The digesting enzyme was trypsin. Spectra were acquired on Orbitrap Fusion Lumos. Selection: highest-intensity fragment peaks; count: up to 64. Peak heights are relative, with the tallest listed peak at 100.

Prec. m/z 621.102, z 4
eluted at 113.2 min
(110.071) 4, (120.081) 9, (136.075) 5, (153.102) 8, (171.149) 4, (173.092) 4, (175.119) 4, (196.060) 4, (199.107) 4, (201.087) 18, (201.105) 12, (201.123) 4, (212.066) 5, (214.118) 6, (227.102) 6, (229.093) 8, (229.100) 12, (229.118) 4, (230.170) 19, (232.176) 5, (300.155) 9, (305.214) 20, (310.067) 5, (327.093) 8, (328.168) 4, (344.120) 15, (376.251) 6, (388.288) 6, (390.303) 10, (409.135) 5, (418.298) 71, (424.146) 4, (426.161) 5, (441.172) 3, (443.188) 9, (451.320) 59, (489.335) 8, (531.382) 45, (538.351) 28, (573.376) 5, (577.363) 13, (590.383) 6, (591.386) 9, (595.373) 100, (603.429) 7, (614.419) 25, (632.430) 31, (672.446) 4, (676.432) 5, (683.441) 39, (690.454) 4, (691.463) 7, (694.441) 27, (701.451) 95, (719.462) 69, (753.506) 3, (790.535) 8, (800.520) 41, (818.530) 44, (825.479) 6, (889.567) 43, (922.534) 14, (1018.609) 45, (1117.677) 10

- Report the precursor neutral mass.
  Mass (neutral) 2480.379 Da, computed as (m/z − 1.00728) × 4.

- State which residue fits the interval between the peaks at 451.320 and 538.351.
  A residue mass of 87.032, that of serine (S), matches the observed gap of 87.031.

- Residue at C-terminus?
  Lysine, i.e. K.

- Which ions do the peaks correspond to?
  451.320: y1 +K[+304.2071]
538.351: y2 +S
595.373: y3 +G
694.441: y4 +V
825.479: y5 +M
922.534: y6 +P
418.298: b1 +[+304.2071]-L
531.382: b2 +I
632.430: b3 +T
719.462: b4 +S
818.530: b5 +V
889.567: b6 +A
1018.609: b7 +E
1117.677: b8 +V
577.363: y3-H2O
676.432: y4-H2O
614.419: b3-H2O
701.451: b4-H2O
800.520: b5-H2O
390.303: a1
691.463: a4
790.535: a5
173.092: internal AE-CO
201.087: internal AE
201.105: internal PM-CO
201.123: internal EV-CO
214.118: internal VN
229.093: internal NN
229.100: internal PM
229.118: internal EV
300.155: internal VAE
328.168: internal PMV
344.120: internal NND
441.172: internal NNDP
443.188: internal VNND
305.214: tag ion

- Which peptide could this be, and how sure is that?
  [+304.2071]-LITSVAEVVNNDPMVGSK[+304.2071] - 0.99

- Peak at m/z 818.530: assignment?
  The ion b5 accounts for m/z 818.530: the first 5 residues (LITSV), charge 1+.